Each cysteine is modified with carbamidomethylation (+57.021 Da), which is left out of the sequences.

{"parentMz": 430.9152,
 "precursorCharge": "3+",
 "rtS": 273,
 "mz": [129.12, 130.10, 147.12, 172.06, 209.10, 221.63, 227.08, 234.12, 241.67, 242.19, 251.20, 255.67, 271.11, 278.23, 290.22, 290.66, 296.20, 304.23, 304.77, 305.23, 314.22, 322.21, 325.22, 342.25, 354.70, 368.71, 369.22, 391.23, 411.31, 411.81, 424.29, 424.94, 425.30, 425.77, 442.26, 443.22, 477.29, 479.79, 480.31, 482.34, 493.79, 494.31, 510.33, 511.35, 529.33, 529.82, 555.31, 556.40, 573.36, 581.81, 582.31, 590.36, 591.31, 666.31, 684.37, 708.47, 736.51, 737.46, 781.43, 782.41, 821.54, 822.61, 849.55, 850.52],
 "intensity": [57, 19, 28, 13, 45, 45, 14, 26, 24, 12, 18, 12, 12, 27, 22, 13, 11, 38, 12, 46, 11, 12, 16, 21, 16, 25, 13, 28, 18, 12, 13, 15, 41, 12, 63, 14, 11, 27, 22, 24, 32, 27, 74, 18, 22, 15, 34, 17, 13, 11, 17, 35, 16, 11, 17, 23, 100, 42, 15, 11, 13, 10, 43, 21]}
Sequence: GKRPAPEIHASK
How sure: 0.99
Modifications: none
Chemical formula: C56H95N19O16
Calculated monoisotopic mass: 1289.7204 Da
Precursor mass error: +2.6 ppm
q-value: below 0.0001
From protein: Nitrogen regulatory protein P-II (Nmar_0587, A9A354)
Residues: 37-48
Species: Nitrosopumilus maritimus
Precursor neutral mass: 1289.724 Da
Fragment ions: y1-H2O (129.12) | y1 (147.12) | y4²⁺ (221.63) | y2 (234.12) | b6²⁺ (304.23) | y3 (305.23) | a3 (314.22) | b3-NH3 (325.22) | b3 (342.25) | b7²⁺ (368.71) | y7²⁺ (391.23) | a4 (411.31) | y4-H2O (424.29) | y4 (442.26) | y4 isotope (443.22) | a5 (482.34) | b9²⁺ (493.79) | b5 (510.33) | b5 isotope (511.35) | b10²⁺ (529.33) | y5 (555.31) | y5 isotope (556.40) | y6 (684.37) | b7 (736.51) | b7 isotope (737.46) | y7 (781.43) | b8 (849.55) | b8 isotope (850.52)

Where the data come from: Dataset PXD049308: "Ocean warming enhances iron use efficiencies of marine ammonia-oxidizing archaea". Source organism: Nitrosopumilus maritimus SCM1. Sample conditions: strain: SCM1; material: whole cells; medium: trace metal clean medium with 1 mM ammonia. Protease for the digest: trypsin. Instrument | Orbitrap Fusion. Expect fragment mass errors of up to 0.5 m/z.